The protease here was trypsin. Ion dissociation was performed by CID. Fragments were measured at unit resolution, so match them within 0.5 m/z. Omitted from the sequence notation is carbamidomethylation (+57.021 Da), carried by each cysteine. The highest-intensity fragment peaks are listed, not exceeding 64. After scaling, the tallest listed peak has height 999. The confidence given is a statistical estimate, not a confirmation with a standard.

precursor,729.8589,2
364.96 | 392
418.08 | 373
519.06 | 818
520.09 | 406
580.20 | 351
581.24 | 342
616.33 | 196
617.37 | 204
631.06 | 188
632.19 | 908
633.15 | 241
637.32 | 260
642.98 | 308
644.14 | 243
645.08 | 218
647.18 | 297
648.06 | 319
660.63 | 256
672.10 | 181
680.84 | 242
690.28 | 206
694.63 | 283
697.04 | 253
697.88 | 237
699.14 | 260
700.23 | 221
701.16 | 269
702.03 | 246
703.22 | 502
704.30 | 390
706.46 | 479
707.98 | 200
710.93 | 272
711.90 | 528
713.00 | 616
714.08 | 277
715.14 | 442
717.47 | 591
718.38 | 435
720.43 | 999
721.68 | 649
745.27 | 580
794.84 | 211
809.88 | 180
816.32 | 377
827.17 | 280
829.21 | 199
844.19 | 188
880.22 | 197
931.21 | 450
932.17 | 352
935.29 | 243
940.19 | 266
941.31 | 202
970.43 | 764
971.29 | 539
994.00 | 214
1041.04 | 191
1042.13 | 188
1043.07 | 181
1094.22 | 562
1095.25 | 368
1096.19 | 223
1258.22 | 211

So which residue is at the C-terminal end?
Lysine [K].

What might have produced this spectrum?
SNYYDALLTAEAK
Chance of being right: 99%

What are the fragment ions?
  364.96 b(3)
  418.08 y(4)
  519.06 y(5)
  632.19 y(6)
  633.15 y(6) 13C
  642.98 b(5)
  697.04 b(6)-NH3
  720.43 parent-H2O(2+)
  745.27 y(7)
  816.32 y(8)
  827.17 b(7)
  931.21 y(9)
  940.19 b(8)
  941.31 b(8) 13C

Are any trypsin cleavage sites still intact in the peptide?
It has none.

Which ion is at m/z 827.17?
m/z 827.17 is labelled b(7), which refers to the first 7 residues (SNYYDAL), charge 1+.

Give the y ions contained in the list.
y4, y5, y6, y7, y8 and y9.

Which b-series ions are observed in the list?
b3, b5, b7 and b8.